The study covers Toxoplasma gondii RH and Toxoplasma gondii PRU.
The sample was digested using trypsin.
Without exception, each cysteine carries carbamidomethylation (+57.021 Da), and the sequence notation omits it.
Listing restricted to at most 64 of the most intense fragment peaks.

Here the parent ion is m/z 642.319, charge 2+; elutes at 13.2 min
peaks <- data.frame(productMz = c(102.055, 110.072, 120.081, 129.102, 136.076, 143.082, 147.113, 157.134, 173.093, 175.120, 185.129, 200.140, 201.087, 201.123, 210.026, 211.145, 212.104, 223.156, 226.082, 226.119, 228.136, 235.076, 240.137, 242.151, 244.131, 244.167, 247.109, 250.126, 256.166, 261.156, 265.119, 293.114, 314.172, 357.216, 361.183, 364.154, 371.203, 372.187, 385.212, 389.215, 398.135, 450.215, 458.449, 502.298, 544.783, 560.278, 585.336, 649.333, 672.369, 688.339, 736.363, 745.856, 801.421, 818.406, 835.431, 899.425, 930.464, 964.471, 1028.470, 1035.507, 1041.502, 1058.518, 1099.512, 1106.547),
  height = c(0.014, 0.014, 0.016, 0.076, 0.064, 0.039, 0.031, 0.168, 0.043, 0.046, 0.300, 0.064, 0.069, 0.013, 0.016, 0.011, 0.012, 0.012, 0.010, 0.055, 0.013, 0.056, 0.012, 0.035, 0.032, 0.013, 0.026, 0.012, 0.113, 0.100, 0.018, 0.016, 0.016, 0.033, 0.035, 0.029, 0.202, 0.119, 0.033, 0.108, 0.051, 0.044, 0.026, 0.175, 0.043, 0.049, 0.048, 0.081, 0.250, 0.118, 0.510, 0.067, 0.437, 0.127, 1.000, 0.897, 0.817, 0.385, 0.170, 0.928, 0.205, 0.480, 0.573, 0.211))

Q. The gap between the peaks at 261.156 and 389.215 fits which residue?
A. Observed difference: 128.059. Matching residue: glutamine (Q). Residue mass: 128.059.

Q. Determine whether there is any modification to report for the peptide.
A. Yes, oxidation on M7.

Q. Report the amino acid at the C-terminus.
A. Lysine, K.

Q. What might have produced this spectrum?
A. LAAEYSM(ox)IQNK
Match probability: 0.99
Could also be: -

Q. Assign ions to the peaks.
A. 835.431 is y7-CH4SO; 1035.507 is y9-CH4SO; 899.425 is y7; 1099.512 is y9; 736.363 is y6; 964.471 is y8-CH4SO; 185.129 is b2; 672.369 is y6-CH4SO; 1106.547 is y10-CH4SO; 371.203 is y3-H2O; 502.298 is y4; 1028.470 is y8; 157.134 is a2; 372.187 is y3-NH3; 256.166 is b3; 389.215 is y3; 261.156 is y2; 649.333 is y5; 129.102 is y1-H2O; 136.076 is immonium Y; 398.135 is int YSM(ox); 585.336 is y5-CH4SO; 450.215 is y7(2+); 385.212 is b4; 357.216 is a4; 244.131 is y2-NH3; 147.113 is y1; 364.154 is int AEY; 102.055 is immonium E

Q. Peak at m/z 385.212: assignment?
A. m/z 385.212, ion b4, the first 4 residues (LAAE), charge 1+.

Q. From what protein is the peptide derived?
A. Uncharacterized protein (BN1205_083300, B9PTP9, Toxoplasma gondii), residues 514 to 524.